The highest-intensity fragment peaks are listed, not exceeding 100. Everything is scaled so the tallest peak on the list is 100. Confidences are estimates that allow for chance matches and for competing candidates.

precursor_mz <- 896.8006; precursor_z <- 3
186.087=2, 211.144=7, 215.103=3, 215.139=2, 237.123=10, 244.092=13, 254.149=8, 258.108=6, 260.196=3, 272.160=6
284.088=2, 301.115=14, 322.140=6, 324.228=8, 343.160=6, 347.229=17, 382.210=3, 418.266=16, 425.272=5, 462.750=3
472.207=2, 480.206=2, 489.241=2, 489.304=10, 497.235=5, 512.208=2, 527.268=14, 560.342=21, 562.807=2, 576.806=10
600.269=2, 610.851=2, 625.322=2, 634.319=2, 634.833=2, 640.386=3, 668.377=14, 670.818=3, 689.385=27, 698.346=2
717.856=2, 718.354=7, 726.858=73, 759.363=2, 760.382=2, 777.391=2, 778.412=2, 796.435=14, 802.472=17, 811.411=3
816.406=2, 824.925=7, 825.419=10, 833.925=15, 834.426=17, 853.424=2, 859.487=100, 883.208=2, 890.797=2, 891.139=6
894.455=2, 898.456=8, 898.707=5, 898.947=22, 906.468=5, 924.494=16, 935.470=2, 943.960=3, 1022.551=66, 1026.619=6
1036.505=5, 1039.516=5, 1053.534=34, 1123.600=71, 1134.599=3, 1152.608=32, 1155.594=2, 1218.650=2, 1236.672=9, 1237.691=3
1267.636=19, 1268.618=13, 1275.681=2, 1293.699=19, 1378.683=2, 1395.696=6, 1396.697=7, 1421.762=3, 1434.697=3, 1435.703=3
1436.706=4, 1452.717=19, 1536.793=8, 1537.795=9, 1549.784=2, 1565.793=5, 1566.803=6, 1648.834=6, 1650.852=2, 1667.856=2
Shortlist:
- LPLTGWQQEVDQGLTYGLEAAASIK (0.60)
- PLLTGWQQEVDQGLTYGLEAAASIK (0.40)
Measured neutral mass: 2687.380 Da
Fragment annotation, taking the likeliest candidate: 186.09: int(QG); 211.14: b2; 215.10: int(VD); 215.14: int(LT); 244.09: int(DQ); 258.11: int(QE); 260.20: y2; 272.16: y6-NH3^2+; 301.12: int(DQG); 322.14: int(TYG); 324.23: b3; 343.16: int(VDQ); 347.23: y3; 418.27: y4; 425.27: b4; 472.21: int(QEVD); 489.30: y5; 560.34: y6; 640.39: a6; 668.38: b6; 689.39: y7; 760.38: y15-NH3^2+; 796.44: b7; 802.47: y8; 859.49: y9; 890.80: precursor-H2O^3+; 891.14: precursor-H2O^3+ isotope; 924.49: b8; 1022.55: y10; 1036.51: b9-NH3; 1053.53: b9; 1123.60: y11; 1134.60: b10-H2O; 1152.61: b10; 1236.67: y12; 1267.64: b11; 1275.68: y13-H2O; 1293.70: y13; 1395.70: b12; 1396.70: b12 isotope; 1421.76: y14; 1434.70: b13-H2O; 1435.70: b13-H2O isotope; 1436.71: b13-H2O 2nd isotope; 1452.72: b13; 1536.79: y15; 1537.80: a14; 1565.79: b14; 1566.80: b14 isotope; 1648.83: b15-H2O

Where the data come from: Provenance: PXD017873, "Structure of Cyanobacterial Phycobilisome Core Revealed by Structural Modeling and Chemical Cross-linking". Sample organism: Synechocystis sp. PCC 6803 substr. GT-S. Recorded for this sample: treatment: BS3 chemical cross-linking. The peptides come from proteins digested with trypsin. Recorded on Q Exactive HF.